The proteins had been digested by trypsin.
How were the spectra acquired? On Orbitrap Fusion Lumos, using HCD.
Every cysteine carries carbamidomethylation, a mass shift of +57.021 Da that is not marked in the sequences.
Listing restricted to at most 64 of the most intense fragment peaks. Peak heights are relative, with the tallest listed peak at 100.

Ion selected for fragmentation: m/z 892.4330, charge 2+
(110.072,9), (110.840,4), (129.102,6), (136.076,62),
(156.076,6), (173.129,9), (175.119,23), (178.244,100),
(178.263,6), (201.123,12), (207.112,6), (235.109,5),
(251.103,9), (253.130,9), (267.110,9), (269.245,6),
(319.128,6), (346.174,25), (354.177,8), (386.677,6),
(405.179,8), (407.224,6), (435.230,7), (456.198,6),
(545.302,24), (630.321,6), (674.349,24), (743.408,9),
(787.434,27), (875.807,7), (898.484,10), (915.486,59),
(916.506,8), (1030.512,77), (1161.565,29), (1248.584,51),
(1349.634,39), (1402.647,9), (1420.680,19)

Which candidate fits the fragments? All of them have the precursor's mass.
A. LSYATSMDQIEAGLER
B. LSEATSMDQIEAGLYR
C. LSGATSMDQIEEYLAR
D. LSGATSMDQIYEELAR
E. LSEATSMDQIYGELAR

Option A, LSYATSMDQIEAGLER.

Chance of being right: 99%
Peak identities:
  136.08 immonium Y
  173.13 a2
  175.12 y1
  201.12 b2
  207.11 internal-YA-CO
  235.11 internal-YA
  251.10 internal-SY
  346.17 b3-H2O
  435.23 b4
  545.30 y5
  674.35 y6
  787.43 y7
  915.49 y8
  1030.51 y9
  1161.57 y10
  1248.58 y11
  1349.63 y12
  1402.65 y13-H2O
  1420.68 y13